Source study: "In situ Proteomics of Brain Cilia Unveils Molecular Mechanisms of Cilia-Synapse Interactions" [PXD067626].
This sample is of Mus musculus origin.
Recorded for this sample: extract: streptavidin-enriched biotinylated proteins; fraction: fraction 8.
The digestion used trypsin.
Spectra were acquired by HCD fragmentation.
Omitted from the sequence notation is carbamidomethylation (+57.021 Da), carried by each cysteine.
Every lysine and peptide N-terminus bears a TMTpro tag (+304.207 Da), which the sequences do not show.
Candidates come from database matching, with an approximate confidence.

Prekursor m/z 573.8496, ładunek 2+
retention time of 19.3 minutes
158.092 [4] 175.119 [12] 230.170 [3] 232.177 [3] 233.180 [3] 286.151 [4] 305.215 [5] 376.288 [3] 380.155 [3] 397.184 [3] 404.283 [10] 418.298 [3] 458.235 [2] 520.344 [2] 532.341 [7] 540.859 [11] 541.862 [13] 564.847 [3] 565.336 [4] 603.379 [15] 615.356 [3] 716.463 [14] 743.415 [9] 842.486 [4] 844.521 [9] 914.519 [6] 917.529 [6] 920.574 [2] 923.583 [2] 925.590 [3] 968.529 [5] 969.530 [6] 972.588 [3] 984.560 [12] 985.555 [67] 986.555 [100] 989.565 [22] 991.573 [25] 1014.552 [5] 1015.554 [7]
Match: VQALQQR (confident, 99%)
Modified residues: only the fixed ones
Molecular formula: C43[13C]7H88N14[15N]2O14
Calculated monoisotopic mass: 1145.6841 Da
Backbone bonds with an ion: 6 of 6
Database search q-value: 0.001
Peak annotations:
175.119: y1
615.356: y5
743.415: y6
404.283: b1
532.341: b2
603.379: b3
716.463: b4
844.521: b5
972.588: b6
158.092: y1-17
286.151: y2-17
376.288: a1
564.847: precursor-18^2+
565.336: precursor-17^2+
305.215: intact tag